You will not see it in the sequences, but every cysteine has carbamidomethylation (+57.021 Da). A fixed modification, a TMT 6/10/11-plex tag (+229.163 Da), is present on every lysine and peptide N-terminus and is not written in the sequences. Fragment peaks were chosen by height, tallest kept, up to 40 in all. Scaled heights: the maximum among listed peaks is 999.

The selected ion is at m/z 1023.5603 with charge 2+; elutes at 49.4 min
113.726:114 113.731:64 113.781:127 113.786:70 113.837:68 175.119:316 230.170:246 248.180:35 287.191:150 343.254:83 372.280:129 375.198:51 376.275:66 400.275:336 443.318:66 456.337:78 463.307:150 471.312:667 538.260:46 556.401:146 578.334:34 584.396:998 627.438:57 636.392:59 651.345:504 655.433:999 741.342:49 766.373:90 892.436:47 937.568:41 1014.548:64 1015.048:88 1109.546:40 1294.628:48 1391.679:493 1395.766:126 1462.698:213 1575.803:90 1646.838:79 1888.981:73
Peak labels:
y1	175.119
y3	375.198
y4	538.260
y5	651.345
y6	766.373
y9	1109.546
y11	1294.628
y12	1391.679
y14	1575.803
y15	1646.838
b1	287.191
b2	400.275
b3	471.312
b4	584.396
b5	655.433
b8	937.568
b12	1395.766
a2	372.280
a3	443.318
a4	556.401
a5	627.438
precursor-H2O 2+	1014.548
precursor-NH3 2+	1015.048
tag ion	230.170
Interpretation: GLAIAPGQTLEDLYAER
Match confidence: almost certain
Alternative assignments: none
Monoisotopic mass: 2045.0996 Da
Mass error: +3.1 ppm
Share of listed intensity explained: 82%
Protein match: Shikimate kinase (aroK, A0A6P1ZQM2)
Taxon: Oceanidesulfovibrio marinus
Observed mass: 2045.106 Da

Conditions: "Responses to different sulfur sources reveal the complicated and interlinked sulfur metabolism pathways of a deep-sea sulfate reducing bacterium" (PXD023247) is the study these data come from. Sample from Oceanidesulfovibrio marinus. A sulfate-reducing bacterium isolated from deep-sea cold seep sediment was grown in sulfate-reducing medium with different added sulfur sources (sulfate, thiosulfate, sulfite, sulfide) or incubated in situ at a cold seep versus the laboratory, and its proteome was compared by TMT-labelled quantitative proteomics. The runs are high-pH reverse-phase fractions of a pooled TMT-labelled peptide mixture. Cells lysed by sonication in 8 M urea; reduced, alkylated, trypsin digested; TMT labelled, pooled; high-pH reverse-phase fractionation; nanoLC-MS/MS on Q Exactive Plus, NSI positive mode, data-dependent acquisition. Recorded for this sample: run type: fraction series; strain: CS1; material: cells. Proteolysis: trypsin. How were the spectra acquired? On Q Exactive Plus, using HCD.